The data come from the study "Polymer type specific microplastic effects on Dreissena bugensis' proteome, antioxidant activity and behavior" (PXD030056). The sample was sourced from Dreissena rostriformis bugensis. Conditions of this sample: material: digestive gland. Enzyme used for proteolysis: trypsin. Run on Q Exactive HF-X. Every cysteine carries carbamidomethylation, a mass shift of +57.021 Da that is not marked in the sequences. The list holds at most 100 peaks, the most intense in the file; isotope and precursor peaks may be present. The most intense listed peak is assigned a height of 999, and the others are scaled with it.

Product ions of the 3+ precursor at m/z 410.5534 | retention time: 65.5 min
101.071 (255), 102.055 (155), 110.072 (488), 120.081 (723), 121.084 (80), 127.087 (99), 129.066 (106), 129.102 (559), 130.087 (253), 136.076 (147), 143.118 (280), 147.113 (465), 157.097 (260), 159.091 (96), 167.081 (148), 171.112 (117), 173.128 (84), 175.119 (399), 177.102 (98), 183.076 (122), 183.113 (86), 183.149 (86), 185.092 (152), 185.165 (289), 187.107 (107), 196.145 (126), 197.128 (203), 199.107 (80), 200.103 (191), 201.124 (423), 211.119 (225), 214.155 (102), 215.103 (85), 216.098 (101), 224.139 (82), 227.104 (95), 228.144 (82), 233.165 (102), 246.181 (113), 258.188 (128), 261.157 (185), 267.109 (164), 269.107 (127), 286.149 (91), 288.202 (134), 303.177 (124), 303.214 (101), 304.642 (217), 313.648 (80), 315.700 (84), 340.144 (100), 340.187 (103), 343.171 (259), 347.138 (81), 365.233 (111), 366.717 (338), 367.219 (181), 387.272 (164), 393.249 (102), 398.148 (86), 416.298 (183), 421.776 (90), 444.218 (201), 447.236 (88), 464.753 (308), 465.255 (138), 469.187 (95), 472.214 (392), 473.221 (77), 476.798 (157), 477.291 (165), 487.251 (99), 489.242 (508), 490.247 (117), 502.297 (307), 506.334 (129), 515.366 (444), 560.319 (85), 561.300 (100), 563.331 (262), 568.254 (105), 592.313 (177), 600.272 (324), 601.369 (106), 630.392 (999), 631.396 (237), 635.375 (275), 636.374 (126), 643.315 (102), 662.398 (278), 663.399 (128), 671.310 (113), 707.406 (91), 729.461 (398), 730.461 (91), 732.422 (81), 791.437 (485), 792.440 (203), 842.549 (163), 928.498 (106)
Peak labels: 101.07 imm Q, 102.06 imm E, 110.07 imm H, 120.08 imm F, 121.08 imm F iso1, 143.12 a2, 171.11 b2, 175.12 y1, 286.15 y2-17, 303.18 y2, 340.14 AMH internal, 398.15 MHE internal, 464.75 y7^2+, 465.26 y7^2+ iso1, 469.19 AMHE internal, 563.33 y4, 568.25 b5, 662.40 y5, 663.40 y5 iso1, 791.44 y6, 792.44 y6 iso1, 928.50 y7
Best hit: VAMHEVFLQR
Match confidence: 0.99
Modified residues: none | Chemical formula: C55H88N16O14S | Explained intensity: 26% | Protein: PX domain-containing protein (DPMN_098890, A0A9D4R636) | Specificity: one end was not made by the enzyme